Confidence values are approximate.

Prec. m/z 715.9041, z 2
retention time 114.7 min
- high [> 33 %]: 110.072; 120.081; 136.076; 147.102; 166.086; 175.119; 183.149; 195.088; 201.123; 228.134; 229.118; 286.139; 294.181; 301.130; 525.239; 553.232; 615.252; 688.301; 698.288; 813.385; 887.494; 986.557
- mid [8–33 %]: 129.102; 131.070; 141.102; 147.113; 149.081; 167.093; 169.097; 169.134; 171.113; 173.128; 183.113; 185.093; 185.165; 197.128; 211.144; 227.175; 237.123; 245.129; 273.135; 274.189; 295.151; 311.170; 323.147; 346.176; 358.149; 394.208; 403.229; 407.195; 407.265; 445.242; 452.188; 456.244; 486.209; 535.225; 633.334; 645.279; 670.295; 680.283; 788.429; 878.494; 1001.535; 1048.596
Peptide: TPFVVVALQEATR, probability 90%
Modified residues: none | Theoretical neutral mass: 1429.7929 Da | Share of listed intensity explained: 14% | Backbone bonds with an ion: 5 of 12 | Neutral mass: 1429.794 Da
Annotation: 120.081 [immonium F]; 171.113 [a2+]; 175.119 [y1+]; 346.176 [b3+]; 445.242 [b4+]; 788.429 [y7+]; 887.494 [y8+]; 986.557 [y9+]

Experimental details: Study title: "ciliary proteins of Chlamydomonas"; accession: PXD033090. Organism(s): Chlamydomonas reinhardtii. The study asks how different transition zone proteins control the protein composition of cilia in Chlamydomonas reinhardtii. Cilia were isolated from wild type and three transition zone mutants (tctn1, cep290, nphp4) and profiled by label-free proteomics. Recorded for this sample: strain: 21gr (CC-1690, mt+); genotype: wild type; material: cilia. The proteins underwent trypsin digestion. Setup: Q Exactive HF, HCD.